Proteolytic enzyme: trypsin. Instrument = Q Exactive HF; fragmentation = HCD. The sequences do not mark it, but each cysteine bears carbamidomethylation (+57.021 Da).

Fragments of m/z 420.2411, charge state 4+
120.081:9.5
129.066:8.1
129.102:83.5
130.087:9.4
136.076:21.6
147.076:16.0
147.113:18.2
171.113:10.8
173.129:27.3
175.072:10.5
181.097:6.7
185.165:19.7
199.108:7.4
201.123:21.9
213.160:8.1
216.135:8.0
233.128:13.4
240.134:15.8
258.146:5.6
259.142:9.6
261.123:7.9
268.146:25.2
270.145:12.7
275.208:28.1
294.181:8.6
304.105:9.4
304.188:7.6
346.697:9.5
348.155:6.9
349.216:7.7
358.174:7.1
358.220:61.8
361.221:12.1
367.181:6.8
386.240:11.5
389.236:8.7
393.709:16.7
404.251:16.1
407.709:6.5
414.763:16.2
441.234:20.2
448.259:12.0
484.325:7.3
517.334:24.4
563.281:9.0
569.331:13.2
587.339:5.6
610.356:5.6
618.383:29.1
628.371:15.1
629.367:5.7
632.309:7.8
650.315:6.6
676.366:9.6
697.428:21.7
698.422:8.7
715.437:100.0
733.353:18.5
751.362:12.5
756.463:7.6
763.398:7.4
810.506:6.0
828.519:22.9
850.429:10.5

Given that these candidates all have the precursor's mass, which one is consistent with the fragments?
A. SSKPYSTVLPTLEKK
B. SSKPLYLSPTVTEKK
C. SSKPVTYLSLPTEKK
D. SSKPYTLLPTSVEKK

Choose A, SSKPYSTVLPTLEKK. Matches (b and y ions) = 14 for A, 6 for B, 8 for C and 5 for D.

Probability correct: 0.99
Fragment assignments: 129.10 (y1-H2O); 130.09 (y1-NH3); 136.08 (immonium Y); 147.08 (a2); 147.11 (y1); 171.11 (internal PT-CO); 173.13 (internal TV-CO); 175.07 (b2); 181.10 (internal PT-H2O); 185.17 (internal VL-CO); 199.11 (internal PT); 201.12 (internal TV); 213.16 (internal VL); 216.14 (internal SK); 233.13 (internal PY-CO); 240.13 (internal EK-H2O); 258.15 (internal EK); 261.12 (internal PY); 275.21 (y2); 348.16 (internal PYS); 349.22 (y6-H2O^2); 358.22 (y6^2); 367.18 (b7-H2O^2); 386.24 (y3-H2O); 404.25 (y3); 414.76 (y7^2); 441.23 (internal PTLE); 517.33 (y4); 563.28 (b5); 569.33 (internal PTLEK); 618.38 (y5); 632.31 (b6-H2O); 650.32 (b6); 697.43 (y6-H2O); 715.44 (y6); 733.35 (b7-H2O); 751.36 (b7); 810.51 (y7-H2O); 828.52 (y7); 850.43 (b8)